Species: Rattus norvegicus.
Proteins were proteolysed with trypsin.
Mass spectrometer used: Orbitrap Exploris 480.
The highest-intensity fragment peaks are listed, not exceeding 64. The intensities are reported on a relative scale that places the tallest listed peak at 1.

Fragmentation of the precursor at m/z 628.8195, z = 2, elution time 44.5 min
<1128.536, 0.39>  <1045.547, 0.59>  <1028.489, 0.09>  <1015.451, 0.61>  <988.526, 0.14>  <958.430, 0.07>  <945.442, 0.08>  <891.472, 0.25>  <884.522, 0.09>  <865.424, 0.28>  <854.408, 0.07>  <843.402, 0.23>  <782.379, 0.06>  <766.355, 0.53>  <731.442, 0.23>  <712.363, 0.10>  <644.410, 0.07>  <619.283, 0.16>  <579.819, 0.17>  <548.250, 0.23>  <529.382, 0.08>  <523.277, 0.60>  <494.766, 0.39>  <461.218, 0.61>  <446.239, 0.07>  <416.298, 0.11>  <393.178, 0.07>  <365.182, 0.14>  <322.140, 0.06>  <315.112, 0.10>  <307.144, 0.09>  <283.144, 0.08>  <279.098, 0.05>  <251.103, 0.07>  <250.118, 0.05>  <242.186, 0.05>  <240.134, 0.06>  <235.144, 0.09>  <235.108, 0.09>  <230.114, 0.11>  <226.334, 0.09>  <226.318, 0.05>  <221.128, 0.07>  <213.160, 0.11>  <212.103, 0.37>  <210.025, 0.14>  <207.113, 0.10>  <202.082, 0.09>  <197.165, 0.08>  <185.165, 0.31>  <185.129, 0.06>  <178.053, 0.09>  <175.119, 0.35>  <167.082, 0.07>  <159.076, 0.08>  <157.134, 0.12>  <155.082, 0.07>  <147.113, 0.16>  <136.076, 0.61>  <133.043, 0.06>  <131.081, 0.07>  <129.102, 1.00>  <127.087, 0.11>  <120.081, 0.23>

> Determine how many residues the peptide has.
11 amino acid residues.

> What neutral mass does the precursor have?
The value is 1255.624 Da, the product of (m/z − 1.00728) and 2.

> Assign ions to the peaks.
mz,ion
136.076,imm. Y
175.119,y1
242.186,b2
712.363,y6
843.402,y7
958.430,y8
1015.451,y9
1128.536,y10

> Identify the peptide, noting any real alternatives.
KLGDMSSYSIR
P(correct): 99%
Likely co-fragmented peptide: VLGPC[Carbamidomethyl]SDILKR [z=2] - b2 213.160, y3 416.298, y4 529.382, y5 644.410, y6 731.442, y7 891.472, y8 988.526, y9 1045.547